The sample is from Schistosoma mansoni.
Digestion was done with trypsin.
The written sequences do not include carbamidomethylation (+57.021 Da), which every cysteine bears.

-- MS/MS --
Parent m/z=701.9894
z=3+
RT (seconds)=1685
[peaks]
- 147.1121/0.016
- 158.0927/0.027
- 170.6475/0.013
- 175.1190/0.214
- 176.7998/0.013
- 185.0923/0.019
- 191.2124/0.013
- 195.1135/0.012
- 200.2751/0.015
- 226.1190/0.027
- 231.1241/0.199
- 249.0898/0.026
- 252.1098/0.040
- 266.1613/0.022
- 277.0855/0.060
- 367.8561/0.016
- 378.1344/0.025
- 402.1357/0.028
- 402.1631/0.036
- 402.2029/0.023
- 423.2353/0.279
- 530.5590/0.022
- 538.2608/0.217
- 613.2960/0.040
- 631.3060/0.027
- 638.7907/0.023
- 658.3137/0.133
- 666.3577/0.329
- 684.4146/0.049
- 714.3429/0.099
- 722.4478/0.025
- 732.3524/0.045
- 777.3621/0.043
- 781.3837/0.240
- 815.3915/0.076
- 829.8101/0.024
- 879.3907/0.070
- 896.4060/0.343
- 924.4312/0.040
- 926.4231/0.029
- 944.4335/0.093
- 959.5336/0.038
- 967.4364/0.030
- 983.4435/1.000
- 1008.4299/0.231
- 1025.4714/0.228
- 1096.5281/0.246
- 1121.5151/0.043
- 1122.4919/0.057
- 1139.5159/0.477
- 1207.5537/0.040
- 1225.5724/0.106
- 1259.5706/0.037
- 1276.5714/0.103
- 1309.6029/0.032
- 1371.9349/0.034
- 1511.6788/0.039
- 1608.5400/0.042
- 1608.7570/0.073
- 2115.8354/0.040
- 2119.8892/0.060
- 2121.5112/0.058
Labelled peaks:
175.1190 y1 +R
423.2353 y3 +FT
538.2608 y4 +D
666.3577 y5 +K
781.3837 y6 +D
896.4060 y7 +D
983.4435 y8 +S
1096.5281 y9 +L
1225.5724 y10 +E
402.2029 b4
631.3060 b6 +QT
732.3524 b7 +T
879.3907 b8 +M[Oxidation]
1008.4299 b9 +E
1121.5151 b10 +L
158.0927 y1-NH3
1207.5537 y10-H2O
714.3429 b7-H2O
815.3915 b8-CH4SO
944.4335 b9-CH4SO
1259.5706 b12-CH4SO
249.0898 TM[Oxidation] internal
277.0855 M[Oxidation]E internal
378.1344 TM[Oxidation]E internal
402.1631 GESQ internal
Sequence: KGESQTTM[Oxidation]ELSDDKDFTR
Posterior probability: 0.99
Formula: C85H138N24O36S | Monoisotopic mass: 2102.9426 Da | Error: +1.8 ppm | Cleavages seen: 12 of 17 | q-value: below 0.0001 | Source protein: T-complex protein 1 subunit gamma (A0A3Q0KEY1) | Protein's organism: Schistosoma mansoni
Probable second peptide in the scan: KHNTFECELAR (2+), giving b2 266.1613, y6 777.3621, y7 924.4312, y8 1025.4714, y9 1139.5159, y10 1276.5714